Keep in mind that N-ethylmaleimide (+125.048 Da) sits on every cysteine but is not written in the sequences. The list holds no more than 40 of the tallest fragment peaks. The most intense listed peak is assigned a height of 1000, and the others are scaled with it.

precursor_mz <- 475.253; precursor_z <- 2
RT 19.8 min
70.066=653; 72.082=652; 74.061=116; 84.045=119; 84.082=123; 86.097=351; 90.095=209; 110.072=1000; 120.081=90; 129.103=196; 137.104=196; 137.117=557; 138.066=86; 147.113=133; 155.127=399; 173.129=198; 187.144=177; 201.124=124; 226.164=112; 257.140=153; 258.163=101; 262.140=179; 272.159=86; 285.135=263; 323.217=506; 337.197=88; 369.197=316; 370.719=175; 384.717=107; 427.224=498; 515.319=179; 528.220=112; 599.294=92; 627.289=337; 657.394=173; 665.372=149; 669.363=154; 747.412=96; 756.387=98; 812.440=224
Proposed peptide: HFENVPAK[Label:13C(6)15N(2)]
Confidence in the match: 0.99
Molecular formula: C37[13C]6H64N10[15N]2O12
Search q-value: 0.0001
Protein: General transcription factor IIH subunit 1 (Tfb1, Q960E8)
Protein positions: 207-214
Fragment annotation:
ion	m/z
P immonium	70.066
V immonium	72.082
E-H2O immonium	84.045
H immonium	110.072
F immonium	120.081
y1-H2O	137.117
y1	155.127
y2	226.164
a2	257.140
b2	285.135
y3	323.217
b4	528.220
a5	599.294
b5	627.289
y6	665.372
y7	812.440

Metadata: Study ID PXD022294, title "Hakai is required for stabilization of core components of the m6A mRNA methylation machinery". The sample was sourced from Drosophila melanogaster. Recorded for this sample: strain: S2R+; material: cells; silac mix: Hakai knockdown (heavy) vs lacZ control knockdown (light), forward. Protease for the digest: trypsin. Recorded with HCD fragmentation (instrument: Q Exactive Plus).